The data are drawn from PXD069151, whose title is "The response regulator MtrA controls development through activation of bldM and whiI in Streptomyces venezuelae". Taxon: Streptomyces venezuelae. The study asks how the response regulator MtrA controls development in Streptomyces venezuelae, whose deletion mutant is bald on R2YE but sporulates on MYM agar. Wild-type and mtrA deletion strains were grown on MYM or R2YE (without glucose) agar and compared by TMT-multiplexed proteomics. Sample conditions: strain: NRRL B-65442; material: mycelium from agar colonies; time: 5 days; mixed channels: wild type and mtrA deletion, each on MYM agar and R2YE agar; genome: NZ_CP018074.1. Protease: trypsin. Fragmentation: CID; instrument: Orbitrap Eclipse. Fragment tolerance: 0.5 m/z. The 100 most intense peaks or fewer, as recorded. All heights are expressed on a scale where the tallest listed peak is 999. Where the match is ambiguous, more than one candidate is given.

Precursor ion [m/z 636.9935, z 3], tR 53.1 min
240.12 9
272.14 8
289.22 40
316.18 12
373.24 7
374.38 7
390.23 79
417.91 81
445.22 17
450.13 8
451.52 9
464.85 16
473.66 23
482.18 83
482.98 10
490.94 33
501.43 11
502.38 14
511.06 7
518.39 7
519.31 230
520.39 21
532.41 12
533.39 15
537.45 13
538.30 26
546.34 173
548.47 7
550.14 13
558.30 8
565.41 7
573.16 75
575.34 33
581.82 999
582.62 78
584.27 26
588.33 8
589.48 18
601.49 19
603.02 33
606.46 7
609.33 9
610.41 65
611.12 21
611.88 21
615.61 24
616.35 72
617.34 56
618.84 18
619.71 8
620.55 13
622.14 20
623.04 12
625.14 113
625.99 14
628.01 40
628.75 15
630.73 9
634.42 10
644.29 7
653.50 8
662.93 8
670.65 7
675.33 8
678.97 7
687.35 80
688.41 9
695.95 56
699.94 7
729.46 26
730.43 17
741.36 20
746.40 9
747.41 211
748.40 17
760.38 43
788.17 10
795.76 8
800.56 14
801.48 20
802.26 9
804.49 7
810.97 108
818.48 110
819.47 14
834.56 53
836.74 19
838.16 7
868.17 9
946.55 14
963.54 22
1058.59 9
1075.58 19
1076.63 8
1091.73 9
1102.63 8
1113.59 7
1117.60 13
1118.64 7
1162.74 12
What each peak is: 289.22 y2, 390.23 y3, 519.31 y4, 747.41 y6, 818.48 y7, 538.30 y9^2, 611.88 y10^2, 834.56 b5, 417.91 b5^2, 963.54 b6, 482.18 b6^2, 546.34 b7^2, 581.82 b8^2, 760.38 b11^2, 810.97 b12^2, 729.46 y6-H2O, 520.39 y4 isotope, 748.40 y6 isotope, 819.47 y7 isotope
Suggested sequence: [TMTpro]-ITPAM[Oxidation]EQAIDETNR [high, 99%]
Molecular formula: C73[13C]7H134N20[15N]2O29S | Theoretical neutral mass: 1907.9583 Da | Bonds covered: 8 of 13 | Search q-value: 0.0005 | Protein: UvrABC system protein B (uvrB, A0A5P2B3D4) | Organism: Streptomyces venezuelae